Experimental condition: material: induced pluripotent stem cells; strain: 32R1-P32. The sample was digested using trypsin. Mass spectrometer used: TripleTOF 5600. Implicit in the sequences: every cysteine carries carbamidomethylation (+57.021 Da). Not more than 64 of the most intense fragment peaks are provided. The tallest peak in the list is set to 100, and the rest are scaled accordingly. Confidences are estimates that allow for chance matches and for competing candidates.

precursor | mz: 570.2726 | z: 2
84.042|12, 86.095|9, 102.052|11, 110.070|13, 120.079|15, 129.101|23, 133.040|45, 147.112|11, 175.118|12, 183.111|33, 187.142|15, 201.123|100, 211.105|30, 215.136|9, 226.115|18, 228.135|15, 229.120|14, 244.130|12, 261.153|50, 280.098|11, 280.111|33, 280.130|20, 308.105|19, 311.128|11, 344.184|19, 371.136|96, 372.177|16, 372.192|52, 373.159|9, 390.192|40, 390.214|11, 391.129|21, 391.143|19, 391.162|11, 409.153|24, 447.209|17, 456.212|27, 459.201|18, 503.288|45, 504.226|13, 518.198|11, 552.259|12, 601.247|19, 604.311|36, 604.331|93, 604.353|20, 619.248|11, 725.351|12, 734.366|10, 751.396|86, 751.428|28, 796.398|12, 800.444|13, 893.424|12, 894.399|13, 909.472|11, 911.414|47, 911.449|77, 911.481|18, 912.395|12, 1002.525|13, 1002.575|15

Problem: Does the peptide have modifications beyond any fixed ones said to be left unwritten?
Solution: Nope.

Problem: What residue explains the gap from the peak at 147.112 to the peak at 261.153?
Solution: A residue mass of 114.043, that of asparagine (N), matches the observed gap of 114.041.

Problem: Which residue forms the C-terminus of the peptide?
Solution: Lysine, K.

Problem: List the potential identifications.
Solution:
#1 EVCFTIENK [99%]

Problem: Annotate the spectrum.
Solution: y1+ (147.112), y2+ (261.153), y3+ (390.192), y4+ (503.288), y5+ (604.331), y6+ (751.396), y7+ (911.414), y7++ (456.212), b2+ (229.120), y1-H2O+ (129.101), y2-NH3+ (244.130), y3-H2O+ (372.192), y6-NH3+ (734.366), y7-H2O+ (893.424), y7-NH3+ (894.399), y7-H2O++ (447.209), b2-H2O+ (211.105), b3-H2O+ (371.136), b4-H2O+ (518.198), b5-H2O+ (619.248), a2+ (201.123), int(TI-CO) (187.142), int(TI) (215.136), int(CF-CO) (280.111), int(CF) (308.105), int(CFT-H2O) (391.143), int(CFT) (409.153), imm. L/I (86.095), imm. F (120.079)

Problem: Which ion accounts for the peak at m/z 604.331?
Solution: m/z 604.331 is labelled y5+, which refers to the last 5 residues (TIENK), charge 1+.

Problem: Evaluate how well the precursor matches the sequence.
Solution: Taking 570.2737 as the calculated m/z, the error equals -1.9 ppm.

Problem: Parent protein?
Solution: Staphylococcal nuclease domain-containing protein 1 (SND1, Q7KZF4), residues 94 to 102.

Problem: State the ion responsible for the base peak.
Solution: The signal at m/z 201.123 corresponds to a2+, namely the first 2 residues (EV), charge 1+, minus CO.